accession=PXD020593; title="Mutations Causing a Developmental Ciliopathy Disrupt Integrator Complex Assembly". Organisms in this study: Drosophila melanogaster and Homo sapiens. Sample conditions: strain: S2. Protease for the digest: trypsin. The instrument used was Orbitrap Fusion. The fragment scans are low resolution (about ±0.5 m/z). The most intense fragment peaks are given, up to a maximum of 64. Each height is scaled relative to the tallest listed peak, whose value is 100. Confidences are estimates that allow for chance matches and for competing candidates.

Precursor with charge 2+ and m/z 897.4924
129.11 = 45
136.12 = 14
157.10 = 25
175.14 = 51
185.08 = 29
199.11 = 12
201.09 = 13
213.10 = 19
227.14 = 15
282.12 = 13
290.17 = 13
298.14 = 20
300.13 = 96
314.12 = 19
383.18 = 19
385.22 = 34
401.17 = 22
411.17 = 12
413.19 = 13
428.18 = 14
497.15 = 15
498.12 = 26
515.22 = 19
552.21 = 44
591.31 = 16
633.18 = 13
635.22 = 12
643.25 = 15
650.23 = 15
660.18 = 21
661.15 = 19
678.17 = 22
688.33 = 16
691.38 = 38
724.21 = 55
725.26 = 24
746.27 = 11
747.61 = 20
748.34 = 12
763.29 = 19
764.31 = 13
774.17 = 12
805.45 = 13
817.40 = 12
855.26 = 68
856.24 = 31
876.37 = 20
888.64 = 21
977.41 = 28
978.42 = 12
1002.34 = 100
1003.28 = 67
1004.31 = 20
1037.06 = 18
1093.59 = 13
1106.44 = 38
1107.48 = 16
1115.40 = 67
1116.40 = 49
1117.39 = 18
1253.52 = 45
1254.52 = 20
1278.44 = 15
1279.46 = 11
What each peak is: b_3 at 300.13; y_1 at 175.14; y_10 at 1253.52; y_9 at 1106.44; y_11^2 at 691.38; a_4 at 385.22; b_2 at 185.08; y_8 at 977.41; a_2 or y_1-H2O at 157.10; precursor-H2O^2 at 888.64; y_10+i at 1254.52; y_7 at 876.37; y_6 at 763.29; y_9+i at 1107.48; b_6 at 688.33; b_4 at 413.19; y_13^2 at 805.45; b_3-H2O at 282.12; b_7 at 817.40; y_8+i at 978.42; y_5 at 635.22; y_6-NH3 at 746.27
Candidate: LADIKFETLQFEIAR
How sure: almost certain
Could also be: none
Modified residues: none
Monoisotopic mass: 1792.9723 Da
Mass error: -1.2 ppm
Matched intensity: 35%
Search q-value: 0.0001
Species: Drosophila melanogaster
Observed mass: 1792.970 Da
Stretches of unproven order: L1-A2, F11-A14